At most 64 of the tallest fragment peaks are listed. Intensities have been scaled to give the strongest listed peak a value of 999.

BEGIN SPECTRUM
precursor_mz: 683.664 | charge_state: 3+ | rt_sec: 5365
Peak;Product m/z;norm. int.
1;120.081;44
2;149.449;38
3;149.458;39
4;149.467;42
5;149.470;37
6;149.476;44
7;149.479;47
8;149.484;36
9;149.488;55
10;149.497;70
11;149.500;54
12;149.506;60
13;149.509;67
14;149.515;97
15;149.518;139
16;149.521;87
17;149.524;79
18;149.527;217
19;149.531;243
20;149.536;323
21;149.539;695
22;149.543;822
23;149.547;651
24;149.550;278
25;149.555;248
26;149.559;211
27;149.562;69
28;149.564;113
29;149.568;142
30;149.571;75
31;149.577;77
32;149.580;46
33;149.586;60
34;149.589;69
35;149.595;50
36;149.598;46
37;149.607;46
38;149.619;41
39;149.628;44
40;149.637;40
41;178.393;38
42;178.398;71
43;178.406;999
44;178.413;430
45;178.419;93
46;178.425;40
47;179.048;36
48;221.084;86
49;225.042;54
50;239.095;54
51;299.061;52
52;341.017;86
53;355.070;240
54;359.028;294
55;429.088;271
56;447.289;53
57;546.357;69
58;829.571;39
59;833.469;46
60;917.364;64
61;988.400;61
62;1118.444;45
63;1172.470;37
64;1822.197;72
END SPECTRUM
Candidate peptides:
#1 [+304.2071]-AAVEGTVEAGATVESTAC[+57.0215] + a sodium ion in place of a proton (+21.982 Da) (site open), probability 30%
Ion assignments:
y_1 179.048
b_2 447.289
b_3 546.357
b_6 833.469
y_9 917.364
y_10 988.400

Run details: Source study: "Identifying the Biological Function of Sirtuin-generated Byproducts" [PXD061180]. The biological source of the sample is Homo sapiens. HCT116 NP-40 lysates treated 30 min with 1 mM metabolite or water, heated 48-58 °C, soluble fraction pooled, SP3 trypsin/LysC digestion, TMTpro labelling, basic RP fractionation (12 fractions), nanoLC-MS/MS on Orbitrap Fusion Lumos, HCD MS2. Sample details: strain: HCT116; material: cell lysate; extract: soluble fraction after 48-58 °C heat gradient; multiplexed treatments: water control, O-acetyl-ADP-ribose, ADP-ribose, nicotinamide, NAD, AMP (1 mM each). For digestion, trypsin was used. Instrument: Orbitrap Fusion Lumos, HCD.